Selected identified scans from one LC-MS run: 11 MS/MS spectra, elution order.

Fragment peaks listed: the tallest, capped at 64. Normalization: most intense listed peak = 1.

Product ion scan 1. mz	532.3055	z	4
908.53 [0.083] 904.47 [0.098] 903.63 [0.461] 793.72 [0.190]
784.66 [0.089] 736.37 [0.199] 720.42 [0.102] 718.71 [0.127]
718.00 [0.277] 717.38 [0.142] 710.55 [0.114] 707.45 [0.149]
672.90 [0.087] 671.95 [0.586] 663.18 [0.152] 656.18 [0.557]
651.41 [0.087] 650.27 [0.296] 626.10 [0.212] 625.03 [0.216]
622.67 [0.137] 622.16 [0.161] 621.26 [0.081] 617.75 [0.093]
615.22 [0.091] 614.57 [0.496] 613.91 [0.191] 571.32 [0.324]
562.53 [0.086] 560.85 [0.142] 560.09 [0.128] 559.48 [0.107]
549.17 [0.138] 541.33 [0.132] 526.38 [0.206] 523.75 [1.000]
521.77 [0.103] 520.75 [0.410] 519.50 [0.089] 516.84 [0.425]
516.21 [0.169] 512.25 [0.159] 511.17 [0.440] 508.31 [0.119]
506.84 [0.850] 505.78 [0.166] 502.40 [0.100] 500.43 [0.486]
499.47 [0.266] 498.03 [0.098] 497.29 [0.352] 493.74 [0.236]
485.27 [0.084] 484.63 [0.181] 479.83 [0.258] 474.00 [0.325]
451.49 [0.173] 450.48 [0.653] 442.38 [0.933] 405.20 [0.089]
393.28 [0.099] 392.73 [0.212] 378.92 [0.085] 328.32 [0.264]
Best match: [TMTpro]-HVNEDSQEK[TMTpro]K[TMTpro] (confidence 99%)
Mods: a TMTpro tag on the N-terminus, a TMTpro tag on K9 and a TMTpro tag on K10 | Theoretical neutral mass: 2125.1949 Da | From protein: DNA-directed RNA polymerase II subunit RPB1 (Polr2a, P08775) | Protein positions: 204-213 | Neutral mass: 2125.193 Da
Marked peaks: 328.32 = b3++ | 392.73 = b4++ | 442.38 = b1 or y2++ | 450.48 = b5++ | 493.74 = b6++ | 506.84 = y3++ | 541.33 = b2 | 614.57 = y5++ | 671.95 = y6++ | 736.37 = y7++ | 793.72 = y8++

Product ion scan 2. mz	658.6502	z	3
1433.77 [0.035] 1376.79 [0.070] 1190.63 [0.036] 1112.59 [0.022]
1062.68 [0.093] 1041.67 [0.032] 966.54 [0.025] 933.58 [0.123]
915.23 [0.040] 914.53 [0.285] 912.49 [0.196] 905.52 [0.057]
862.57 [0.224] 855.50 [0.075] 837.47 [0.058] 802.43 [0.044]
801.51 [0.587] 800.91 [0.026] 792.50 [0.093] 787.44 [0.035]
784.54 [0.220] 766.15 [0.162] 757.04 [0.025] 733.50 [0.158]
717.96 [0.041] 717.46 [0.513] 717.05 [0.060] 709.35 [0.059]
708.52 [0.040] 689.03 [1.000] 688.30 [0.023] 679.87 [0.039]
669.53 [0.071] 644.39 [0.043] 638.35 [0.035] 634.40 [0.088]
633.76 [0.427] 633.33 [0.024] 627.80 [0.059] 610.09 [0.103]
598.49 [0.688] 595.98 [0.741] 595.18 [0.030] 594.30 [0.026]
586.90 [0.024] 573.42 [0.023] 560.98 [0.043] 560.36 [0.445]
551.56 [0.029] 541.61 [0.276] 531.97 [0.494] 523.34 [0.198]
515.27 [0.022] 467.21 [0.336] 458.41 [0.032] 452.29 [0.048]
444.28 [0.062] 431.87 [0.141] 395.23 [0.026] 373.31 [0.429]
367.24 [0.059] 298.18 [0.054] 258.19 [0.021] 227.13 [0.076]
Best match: [TMTpro]-SNQVEAEGADAGPAPEAG (confidence 99%)
Mods: a TMTpro tag on the N-terminus | Theoretical neutral mass: 1972.9299 Da | From protein: Peripherin-2 (Prph2, P15499) | Protein positions: 329-346 | Neutral mass: 1972.929 Da
Marked peaks: 258.19 = y3-H2O | 373.31 = y4 | 431.87 = b5++ | 444.28 = y5 | 523.34 = y6-H2O | 531.97 = b7++ | 560.36 = b8++ | 586.90 = b9-H2O++ | 595.98 = b9++ | 598.49 = y7 | 634.40 = b3 | 644.39 = b10-H2O++ | 669.53 = y8 | 689.03 = b11++ | 708.52 = b12-H2O++ | 717.46 = b12++ | 733.50 = b4 | 757.04 = b13-H2O++ | 766.15 = b13++ | 784.54 = y9 | 792.50 = b14-H2O++ | 801.51 = b14++ | 837.47 = y10-H2O | 855.50 = y10 | 862.57 = b5 | 912.49 = y11 | 914.53 = b16++ | 933.58 = b6 | 1041.67 = y12 | 1062.68 = b7 | 1112.59 = y13 | 1190.63 = b9 | 1376.79 = b11 | 1433.77 = b12

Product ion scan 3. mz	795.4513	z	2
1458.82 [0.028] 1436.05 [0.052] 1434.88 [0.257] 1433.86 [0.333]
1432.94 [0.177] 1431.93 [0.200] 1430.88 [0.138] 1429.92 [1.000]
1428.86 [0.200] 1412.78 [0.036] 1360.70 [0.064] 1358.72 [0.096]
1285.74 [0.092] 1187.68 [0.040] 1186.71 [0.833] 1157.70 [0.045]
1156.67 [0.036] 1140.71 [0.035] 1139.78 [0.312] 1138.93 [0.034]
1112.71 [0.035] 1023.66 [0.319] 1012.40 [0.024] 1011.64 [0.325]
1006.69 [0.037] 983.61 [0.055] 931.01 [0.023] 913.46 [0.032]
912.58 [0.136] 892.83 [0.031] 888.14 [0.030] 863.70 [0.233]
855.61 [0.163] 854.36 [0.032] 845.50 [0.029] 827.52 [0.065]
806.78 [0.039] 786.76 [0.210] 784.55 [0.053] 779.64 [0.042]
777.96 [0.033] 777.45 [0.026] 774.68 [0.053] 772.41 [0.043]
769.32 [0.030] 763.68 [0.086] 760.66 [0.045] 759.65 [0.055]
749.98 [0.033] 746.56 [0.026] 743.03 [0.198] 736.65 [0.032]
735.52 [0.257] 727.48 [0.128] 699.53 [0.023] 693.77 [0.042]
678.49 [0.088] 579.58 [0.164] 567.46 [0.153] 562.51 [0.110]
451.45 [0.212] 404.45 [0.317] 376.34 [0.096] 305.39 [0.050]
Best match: [TMTpro]-VYC[Carbamidomethyl]GAGVQK[TMTpro] (confidence 99%)
Mods: a TMTpro tag on the N-terminus, carbamidomethylation on C3 and a TMTpro tag on K9 | Theoretical neutral mass: 1588.8892 Da | From protein: Protein-L-isoaspartate O-methyltransferase domain-containing protein 2 (Pcmtd2, Q8BHD8) | Protein positions: 163-171 | Neutral mass: 1588.888 Da
Marked peaks: 376.34 = a1 | 404.45 = b1 | 451.45 = y1 | 562.51 = y2-NH3 | 567.46 = b2 | 579.58 = y2 | 678.49 = y3 | 699.53 = a3 | 727.48 = b3 | 735.52 = y4 | 736.65 = y4 isotope | 784.55 = b4 | 786.76 = parent-H2O++ | 827.52 = a5 | 855.61 = b5 | 863.70 = y6 | 912.58 = b6 | 913.46 = b6 isotope | 983.61 = a7 | 1006.69 = y7-NH3 | 1011.64 = b7 | 1023.66 = y7 | 1139.78 = b8 | 1140.71 = b8 isotope | 1186.71 = y8 | 1187.68 = y8 isotope

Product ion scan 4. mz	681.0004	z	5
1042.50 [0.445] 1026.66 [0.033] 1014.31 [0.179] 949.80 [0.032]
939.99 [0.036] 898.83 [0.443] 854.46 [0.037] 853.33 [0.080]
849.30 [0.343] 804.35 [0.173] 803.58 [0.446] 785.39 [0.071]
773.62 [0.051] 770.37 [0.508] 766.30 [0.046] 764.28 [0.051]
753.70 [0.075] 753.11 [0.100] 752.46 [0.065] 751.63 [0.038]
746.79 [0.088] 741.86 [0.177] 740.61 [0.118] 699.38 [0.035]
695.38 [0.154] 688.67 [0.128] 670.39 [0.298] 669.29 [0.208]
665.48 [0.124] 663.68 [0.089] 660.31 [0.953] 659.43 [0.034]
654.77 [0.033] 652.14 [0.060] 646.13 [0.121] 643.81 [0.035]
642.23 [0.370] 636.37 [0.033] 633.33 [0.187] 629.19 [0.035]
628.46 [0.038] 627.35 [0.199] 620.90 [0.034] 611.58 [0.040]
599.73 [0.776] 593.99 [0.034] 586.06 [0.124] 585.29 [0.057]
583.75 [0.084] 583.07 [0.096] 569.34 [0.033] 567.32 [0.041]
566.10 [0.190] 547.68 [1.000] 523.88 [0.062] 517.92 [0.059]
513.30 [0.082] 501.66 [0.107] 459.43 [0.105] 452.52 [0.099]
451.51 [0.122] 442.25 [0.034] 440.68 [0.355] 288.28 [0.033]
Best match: [TMTpro]-SPRPTSAPAIAQSQVTEGPGAPIK[TMTpro]K[TMTpro] (confidence 99%)
Mods: a TMTpro tag on the N-terminus, a TMTpro tag on K24 and a TMTpro tag on K25 | Theoretical neutral mass: 3399.9660 Da | From protein: Protein 4.1 (Epb41, P48193) | Protein positions: 556-580 | Neutral mass: 3399.966 Da
Marked peaks: 451.51 = y1 | 501.66 = b7++ | 547.68 = y4++ | 583.07 = y5++ | 585.29 = b9++ | 627.35 = b3-H2O | 642.23 = b10++ | 660.31 = y7++ | 688.67 = y8++ | 741.86 = b12++ | 753.11 = y9++ | 803.58 = y10++ | 849.30 = b14++ | 898.83 = b15++ | 1042.50 = b18++

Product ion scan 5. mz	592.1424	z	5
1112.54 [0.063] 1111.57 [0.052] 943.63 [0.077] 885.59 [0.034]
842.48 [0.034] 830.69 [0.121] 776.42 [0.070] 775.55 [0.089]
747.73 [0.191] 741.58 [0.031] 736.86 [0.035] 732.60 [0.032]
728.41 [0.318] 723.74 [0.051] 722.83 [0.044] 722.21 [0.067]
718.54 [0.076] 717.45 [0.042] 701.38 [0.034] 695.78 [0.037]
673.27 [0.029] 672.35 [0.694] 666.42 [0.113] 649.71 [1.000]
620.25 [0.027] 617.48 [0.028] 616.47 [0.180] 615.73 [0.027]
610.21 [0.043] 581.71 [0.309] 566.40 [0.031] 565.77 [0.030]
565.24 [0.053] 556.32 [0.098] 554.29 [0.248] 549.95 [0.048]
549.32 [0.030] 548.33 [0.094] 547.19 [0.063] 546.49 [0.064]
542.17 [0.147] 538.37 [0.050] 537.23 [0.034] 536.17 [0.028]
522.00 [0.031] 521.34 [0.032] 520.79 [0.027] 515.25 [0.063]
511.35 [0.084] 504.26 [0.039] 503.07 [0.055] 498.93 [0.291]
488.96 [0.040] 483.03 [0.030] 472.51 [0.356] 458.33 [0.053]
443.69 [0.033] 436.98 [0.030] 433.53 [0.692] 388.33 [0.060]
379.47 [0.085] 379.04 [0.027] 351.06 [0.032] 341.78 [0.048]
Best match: [TMTpro]-GAPSTGPAPAPGPTPVPASVPRPAAK[TMTpro] (confidence 90%)
Mods: a TMTpro tag on the N-terminus and a TMTpro tag on K26 | Theoretical neutral mass: 2955.6791 Da | Neutral mass: 2955.676 Da
Marked peaks: 433.53 = b2 or y1-H2O | 472.51 = y6++ or b8++ | 616.47 = y16+++ | 649.71 = y10++ | 672.35 = y18+++ | 718.54 = b5 | 728.41 = y20+++ | 747.73 = y12++ | 775.55 = b6 | 830.69 = b16++

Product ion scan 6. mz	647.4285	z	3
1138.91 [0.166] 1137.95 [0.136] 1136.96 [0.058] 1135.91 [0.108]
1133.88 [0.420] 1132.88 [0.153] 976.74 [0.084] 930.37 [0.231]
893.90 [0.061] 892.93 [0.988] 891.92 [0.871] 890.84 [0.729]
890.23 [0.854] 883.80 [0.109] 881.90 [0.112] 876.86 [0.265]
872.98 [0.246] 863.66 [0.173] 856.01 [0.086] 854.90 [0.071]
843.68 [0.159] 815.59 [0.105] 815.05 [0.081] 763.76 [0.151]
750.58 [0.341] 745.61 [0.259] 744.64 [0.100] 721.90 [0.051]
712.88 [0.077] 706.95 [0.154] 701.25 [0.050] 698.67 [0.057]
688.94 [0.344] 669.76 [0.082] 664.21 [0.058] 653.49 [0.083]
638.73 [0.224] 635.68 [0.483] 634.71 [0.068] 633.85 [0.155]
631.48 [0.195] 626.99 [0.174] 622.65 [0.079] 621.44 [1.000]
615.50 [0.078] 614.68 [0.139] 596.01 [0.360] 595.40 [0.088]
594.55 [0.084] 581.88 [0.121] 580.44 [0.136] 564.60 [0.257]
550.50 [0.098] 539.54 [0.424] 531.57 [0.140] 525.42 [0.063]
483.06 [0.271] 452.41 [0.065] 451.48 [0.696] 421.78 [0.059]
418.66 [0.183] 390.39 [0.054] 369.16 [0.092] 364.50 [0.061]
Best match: [TMTpro]-K[TMTpro]VQLIDALK[TMTpro] (confidence 99%)
Mods: a TMTpro tag on the N-terminus, a TMTpro tag on K1 and a TMTpro tag on K9 | Theoretical neutral mass: 1939.2652 Da | From protein: BBSome complex member BBS7 (Bbs7, Q8K2G4) | Protein positions: 622-630 | Neutral mass: 1939.264 Da
Marked peaks: 451.48 = y1 | 452.41 = y1 isotope | 483.06 = b3++ | 539.54 = b4++ | 564.60 = y2 | 596.01 = b5++ | 635.68 = y3 | 653.49 = b6++ | 688.94 = b7++ | 745.61 = b8++ | 750.58 = y4 | 863.66 = y5 | 976.74 = y6

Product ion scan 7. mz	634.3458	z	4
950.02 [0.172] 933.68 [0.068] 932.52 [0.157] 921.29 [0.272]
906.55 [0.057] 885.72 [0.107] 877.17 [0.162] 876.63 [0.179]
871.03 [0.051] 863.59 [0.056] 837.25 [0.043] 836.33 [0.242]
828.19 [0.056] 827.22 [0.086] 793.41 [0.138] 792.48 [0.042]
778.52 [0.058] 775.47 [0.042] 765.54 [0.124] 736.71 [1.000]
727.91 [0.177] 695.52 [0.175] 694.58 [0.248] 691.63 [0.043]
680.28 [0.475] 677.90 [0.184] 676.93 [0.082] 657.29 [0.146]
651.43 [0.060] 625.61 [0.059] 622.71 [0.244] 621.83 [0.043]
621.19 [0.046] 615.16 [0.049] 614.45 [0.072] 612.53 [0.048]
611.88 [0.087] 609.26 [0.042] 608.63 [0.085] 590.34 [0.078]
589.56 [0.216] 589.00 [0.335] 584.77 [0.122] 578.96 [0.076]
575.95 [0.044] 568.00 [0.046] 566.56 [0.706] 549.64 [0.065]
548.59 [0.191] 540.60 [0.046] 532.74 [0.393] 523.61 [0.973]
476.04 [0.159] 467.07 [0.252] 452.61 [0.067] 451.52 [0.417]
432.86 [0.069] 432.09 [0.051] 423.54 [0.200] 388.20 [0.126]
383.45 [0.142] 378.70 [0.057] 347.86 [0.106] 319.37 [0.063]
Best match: [TMTpro]-WVTTASLLDYDTVAGADK[TMTpro] (confidence 99%)
Mods: a TMTpro tag on the N-terminus and a TMTpro tag on K18 | Theoretical neutral mass: 2533.3561 Da | From protein: Splicing factor 3B subunit 3 (Sf3b3, Q921M3) | Protein positions: 1032-1049 | Neutral mass: 2533.354 Da
Marked peaks: 347.86 = y4++ | 383.45 = y5++ | 451.52 = y1 | 452.61 = y1 isotope | 532.74 = b7++ | 566.56 = y2 | 589.00 = b8++ | 622.71 = y9++ | 680.28 = y10++ | 691.63 = b3 | 694.58 = y4 | 736.71 = y11++ | 765.54 = y5 | 792.48 = b4 | 793.41 = y12++ | 827.22 = b12-H2O++ | 836.33 = b12++ | 876.63 = b13-H2O++ | 885.72 = b13++ | 921.29 = b14++

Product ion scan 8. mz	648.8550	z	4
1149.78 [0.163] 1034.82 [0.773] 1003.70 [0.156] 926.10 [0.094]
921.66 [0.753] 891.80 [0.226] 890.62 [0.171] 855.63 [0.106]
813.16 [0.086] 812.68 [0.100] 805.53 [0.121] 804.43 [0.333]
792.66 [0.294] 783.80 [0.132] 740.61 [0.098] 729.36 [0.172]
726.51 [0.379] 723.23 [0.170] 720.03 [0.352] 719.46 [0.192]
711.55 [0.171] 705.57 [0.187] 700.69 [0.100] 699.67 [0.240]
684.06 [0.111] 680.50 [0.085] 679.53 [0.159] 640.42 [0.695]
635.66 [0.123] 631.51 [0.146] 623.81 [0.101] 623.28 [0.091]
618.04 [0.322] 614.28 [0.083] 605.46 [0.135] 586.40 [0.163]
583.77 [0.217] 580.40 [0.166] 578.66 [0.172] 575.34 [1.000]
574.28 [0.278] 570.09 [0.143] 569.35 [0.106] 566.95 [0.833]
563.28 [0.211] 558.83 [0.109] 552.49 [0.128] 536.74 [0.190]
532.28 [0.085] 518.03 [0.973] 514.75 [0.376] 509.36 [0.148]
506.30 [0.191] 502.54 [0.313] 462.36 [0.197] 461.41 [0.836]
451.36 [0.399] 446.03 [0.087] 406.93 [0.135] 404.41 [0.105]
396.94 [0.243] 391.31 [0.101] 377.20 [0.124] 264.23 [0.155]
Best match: [TMTpro]-IPALLNTQPMLQLEYTATDR (confidence 90%)
Mods: a TMTpro tag on the N-terminus | Theoretical neutral mass: 2591.3954 Da | From protein: Fatty acid synthase (Fasn, P19096) | Protein positions: 1251-1270 | Neutral mass: 2591.391 Da
Marked peaks: 391.31 = y3 | 563.28 = y5 | 586.40 = b3 | 605.46 = y10++ | 699.67 = b4 | 700.69 = b4 isotope | 719.46 = y12++ | 726.51 = y6 | 783.80 = y13++ | 804.43 = b12-H2O++ | 812.68 = b5 | 813.16 = b12++ | 855.63 = y7

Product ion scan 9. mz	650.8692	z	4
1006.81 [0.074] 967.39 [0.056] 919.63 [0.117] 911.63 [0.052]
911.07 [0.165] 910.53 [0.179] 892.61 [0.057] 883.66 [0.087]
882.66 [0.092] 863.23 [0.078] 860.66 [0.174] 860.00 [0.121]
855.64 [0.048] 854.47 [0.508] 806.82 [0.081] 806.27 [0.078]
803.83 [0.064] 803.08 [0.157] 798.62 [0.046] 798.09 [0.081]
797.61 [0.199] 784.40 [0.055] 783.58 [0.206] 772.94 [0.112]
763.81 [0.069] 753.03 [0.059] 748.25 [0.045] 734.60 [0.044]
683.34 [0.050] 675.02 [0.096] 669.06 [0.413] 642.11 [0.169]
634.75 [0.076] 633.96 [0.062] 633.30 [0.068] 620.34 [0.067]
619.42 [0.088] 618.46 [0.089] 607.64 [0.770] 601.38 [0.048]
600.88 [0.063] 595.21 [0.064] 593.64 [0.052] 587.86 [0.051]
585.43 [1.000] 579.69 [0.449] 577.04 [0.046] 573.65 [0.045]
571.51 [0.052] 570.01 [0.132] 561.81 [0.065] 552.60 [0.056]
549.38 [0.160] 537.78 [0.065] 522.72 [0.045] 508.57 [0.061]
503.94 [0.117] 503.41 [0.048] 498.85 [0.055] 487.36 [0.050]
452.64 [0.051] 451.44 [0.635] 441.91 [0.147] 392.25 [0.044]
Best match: [TMTpro]-FLSMVNTDDVNAIILAQK[TMTpro] (confidence 90%)
Mods: a TMTpro tag on the N-terminus and a TMTpro tag on K18 | Theoretical neutral mass: 2599.4541 Da | From protein: KxDL motif-containing protein 1 (Kxd1, Q80XH1) | Protein positions: 15-32 | Neutral mass: 2599.448 Da
Marked peaks: 451.44 = y1 | 452.64 = y1 isotope | 579.69 = y2 | 783.58 = b4 | 784.40 = b4 isotope | 797.61 = b12-H2O++ | 803.08 = y12++ | 806.82 = b12++ | 860.00 = y13++ | 882.66 = b5 | 919.63 = b14++

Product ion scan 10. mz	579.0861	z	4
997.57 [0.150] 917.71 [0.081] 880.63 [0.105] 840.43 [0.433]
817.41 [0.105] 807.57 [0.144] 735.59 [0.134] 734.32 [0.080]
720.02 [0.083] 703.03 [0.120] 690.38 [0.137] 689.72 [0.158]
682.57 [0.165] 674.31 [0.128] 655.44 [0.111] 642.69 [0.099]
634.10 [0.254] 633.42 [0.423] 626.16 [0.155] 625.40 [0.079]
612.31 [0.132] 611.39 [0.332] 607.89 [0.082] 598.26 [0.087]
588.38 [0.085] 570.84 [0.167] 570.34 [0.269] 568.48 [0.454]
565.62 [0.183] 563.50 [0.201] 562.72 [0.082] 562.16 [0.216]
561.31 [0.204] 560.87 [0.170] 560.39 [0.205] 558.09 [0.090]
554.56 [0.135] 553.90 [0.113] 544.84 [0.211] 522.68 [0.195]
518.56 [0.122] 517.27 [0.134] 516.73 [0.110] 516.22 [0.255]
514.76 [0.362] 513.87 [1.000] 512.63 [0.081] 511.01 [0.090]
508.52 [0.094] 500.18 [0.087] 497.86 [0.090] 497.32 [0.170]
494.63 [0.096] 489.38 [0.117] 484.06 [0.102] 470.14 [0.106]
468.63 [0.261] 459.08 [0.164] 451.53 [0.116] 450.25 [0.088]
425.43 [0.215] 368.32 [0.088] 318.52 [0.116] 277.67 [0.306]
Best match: [TMTpro]-VLAFLSLAEVGQVAGPGPQR (confidence 99%)
Mods: a TMTpro tag on the N-terminus | Theoretical neutral mass: 2312.3177 Da | From protein: Cullin-associated NEDD8-dissociated protein 2 (Cand2, Q6ZQ73) | Protein positions: 840-859 | Neutral mass: 2312.315 Da
Marked peaks: 277.67 = y5++ | 484.06 = y10++ | 489.38 = a2 | 560.39 = a3 or b8++ | 588.38 = b3 | 611.39 = y6 | 612.31 = y6 isotope | 633.42 = y13++ | 674.31 = b10++ | 703.03 = b11++ | 735.59 = b4 | 880.63 = b15++

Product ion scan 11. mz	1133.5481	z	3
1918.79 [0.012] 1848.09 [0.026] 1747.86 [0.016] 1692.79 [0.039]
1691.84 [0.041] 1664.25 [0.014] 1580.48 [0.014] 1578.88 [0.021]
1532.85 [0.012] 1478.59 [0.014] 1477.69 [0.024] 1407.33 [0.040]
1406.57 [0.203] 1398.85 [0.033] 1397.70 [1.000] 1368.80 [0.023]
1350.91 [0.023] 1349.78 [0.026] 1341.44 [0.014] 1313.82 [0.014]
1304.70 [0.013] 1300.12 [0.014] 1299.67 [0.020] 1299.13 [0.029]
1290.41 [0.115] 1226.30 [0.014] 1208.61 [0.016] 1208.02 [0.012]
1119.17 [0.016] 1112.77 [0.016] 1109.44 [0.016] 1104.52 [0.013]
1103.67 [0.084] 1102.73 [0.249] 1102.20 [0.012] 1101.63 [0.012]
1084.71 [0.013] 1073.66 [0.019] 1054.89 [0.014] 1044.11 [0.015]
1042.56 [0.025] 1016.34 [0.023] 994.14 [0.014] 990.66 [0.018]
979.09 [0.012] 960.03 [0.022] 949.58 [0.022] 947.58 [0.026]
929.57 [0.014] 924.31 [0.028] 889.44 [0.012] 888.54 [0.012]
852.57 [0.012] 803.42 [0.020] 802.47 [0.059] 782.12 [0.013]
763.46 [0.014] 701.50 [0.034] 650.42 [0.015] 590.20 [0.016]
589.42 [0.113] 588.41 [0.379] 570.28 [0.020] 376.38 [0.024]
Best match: [TMTpro]-LC[Carbamidomethyl]YFTLPFGESQVAIC[Carbamidomethyl]DGSFTIPDNSR (confidence 90%)
Mods: a TMTpro tag on the N-terminus, carbamidomethylation on C2 and carbamidomethylation on C16 | Theoretical neutral mass: 3397.6284 Da | From protein: AP2-associated protein kinase 1 (Aak1, Q3UHJ0) | Protein positions: 255-281 | Neutral mass: 3397.622 Da
Marked peaks: 376.38 = y3 | 588.41 = y5 | 589.42 = y5 isotope | 701.50 = y6 | 802.47 = y7 | 803.42 = y7 isotope | 924.31 = b13++ | 949.58 = y8 | 1016.34 = b15++ | 1102.73 = b6 | 1103.67 = b6 isotope | 1290.41 = b20-H2O++ | 1299.13 = b20++ | 1349.78 = b21++ | 1368.80 = y12 | 1406.57 = b22++

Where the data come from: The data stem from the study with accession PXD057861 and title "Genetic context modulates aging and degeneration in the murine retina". The sample derives from Mus musculus. The proteins were cleaved with trypsin. How were the spectra acquired? On Orbitrap Eclipse, using CID. Fragment tolerance: 0.5 m/z.